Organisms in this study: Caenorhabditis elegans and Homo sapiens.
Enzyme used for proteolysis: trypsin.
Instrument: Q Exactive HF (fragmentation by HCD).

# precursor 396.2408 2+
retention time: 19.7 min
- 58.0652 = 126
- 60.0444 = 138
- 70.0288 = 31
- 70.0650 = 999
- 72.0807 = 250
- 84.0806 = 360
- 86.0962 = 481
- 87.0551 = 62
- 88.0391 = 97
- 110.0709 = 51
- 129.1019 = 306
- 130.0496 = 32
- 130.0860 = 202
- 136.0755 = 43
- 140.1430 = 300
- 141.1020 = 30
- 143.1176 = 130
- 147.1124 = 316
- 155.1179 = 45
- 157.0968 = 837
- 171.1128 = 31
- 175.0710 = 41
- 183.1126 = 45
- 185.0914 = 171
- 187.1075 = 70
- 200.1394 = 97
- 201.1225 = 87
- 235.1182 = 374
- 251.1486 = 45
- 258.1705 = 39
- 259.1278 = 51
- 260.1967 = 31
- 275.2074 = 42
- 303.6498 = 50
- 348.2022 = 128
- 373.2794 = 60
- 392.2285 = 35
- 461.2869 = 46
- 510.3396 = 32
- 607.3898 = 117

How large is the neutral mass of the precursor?
With 1.00728 as the proton mass, (m/z − 1.00728) × 2 = 790.467 Da.

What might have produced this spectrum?
SPPHLIK (0.99)

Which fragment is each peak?
147.11 y(1); 260.20 y(2); 373.28 y(3); 510.34 y(4); 607.39 y(5); 185.09 b(2); 129.10 y(1)-18; 130.09 y(1)-17; 60.04 a(1); 157.10 a(2); 235.12 int(PH); 251.15 int(HL); 348.20 int(PHL); 461.29 int(PHLI); 70.07 imm(P); 84.08 imm(K-17); 86.10 imm(L/I); 110.07 imm(H)

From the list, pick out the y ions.
y1, y2, y3, y4 and y5.

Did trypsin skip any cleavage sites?
No, none.

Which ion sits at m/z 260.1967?
The ion y(2) accounts for m/z 260.1967: the last 2 residues (IK), charge 1+.

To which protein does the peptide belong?
Polypeptide N-acetylgalactosaminyltransferase 5 (GALNT5, Q7Z7M9, Homo sapiens), residues 523 to 529; number of other genes with the same peptide: 1.